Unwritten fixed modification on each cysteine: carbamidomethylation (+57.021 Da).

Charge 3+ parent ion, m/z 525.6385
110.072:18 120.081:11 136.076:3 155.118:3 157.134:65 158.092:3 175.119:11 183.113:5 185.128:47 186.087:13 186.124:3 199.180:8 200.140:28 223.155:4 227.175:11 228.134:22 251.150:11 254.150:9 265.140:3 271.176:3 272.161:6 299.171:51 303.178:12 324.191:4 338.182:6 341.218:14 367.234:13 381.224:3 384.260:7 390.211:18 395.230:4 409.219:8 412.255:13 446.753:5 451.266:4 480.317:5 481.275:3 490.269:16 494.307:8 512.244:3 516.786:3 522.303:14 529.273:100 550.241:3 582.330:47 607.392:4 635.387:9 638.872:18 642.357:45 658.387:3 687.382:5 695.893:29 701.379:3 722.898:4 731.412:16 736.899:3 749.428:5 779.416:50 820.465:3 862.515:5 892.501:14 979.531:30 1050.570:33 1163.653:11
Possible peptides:
  LANLLASLHLPEGAR [99%]
Modifications: none; Calculated mass: 1573.8940 Da; Mass error: -0.2 ppm; Bonds covered: 12 of 14; Measured neutral mass: 1573.894 Da
Peak labels: 110.072 (imm(H)), 157.134 (a2), 158.092 (y1-17), 175.119 (y1), 185.128 (b2), 186.087 (int(AN)), 199.180 (int(LL-28)), 200.140 (int(NL-28)), 223.155 (int(LH-28)), 227.175 (int(LL)), 228.134 (int(NL)), 251.150 (int(LH)), 254.150 (int(LAS-18)), 265.140 (y5^2), 271.176 (a3), 272.161 (int(LAS)), 299.171 (b3), 303.178 (y3), 338.182 (int(SLH)), 341.218 (int(NLL)), 384.260 (a4), 390.211 (y7^2), 395.230 (b4-17), 409.219 (int(ASLH)), 412.255 (b4), 446.753 (y8^2), 451.266 (int(SLHL)), 490.269 (y9^2), 512.244 (y5-17), 516.786 (y10-18^2), 529.273 (y5), 582.330 (y11^2), 638.872 (y12^2), 642.357 (y6), 687.382 (y13-17^2), 695.893 (y13^2), 722.898 (y14-17^2), 731.412 (y14^2), 779.416 (y7), 892.501 (y8), 979.531 (y9), 1050.570 (y10), 1163.653 (y11)

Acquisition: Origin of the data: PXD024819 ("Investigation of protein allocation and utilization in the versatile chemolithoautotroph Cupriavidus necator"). Sample: Cupriavidus necator H16. Experimental condition: strain: H16 (DSM 428); genome: GCA_000009285.2; material: whole cells; setting: chemostat steady state; medium: minimal medium, ammonium limitation (fructose carbon source); dilution rate: 0.20 per hour. enzyme=trypsin. The spectra come from Q Exactive HF, and fragmentation was by HCD.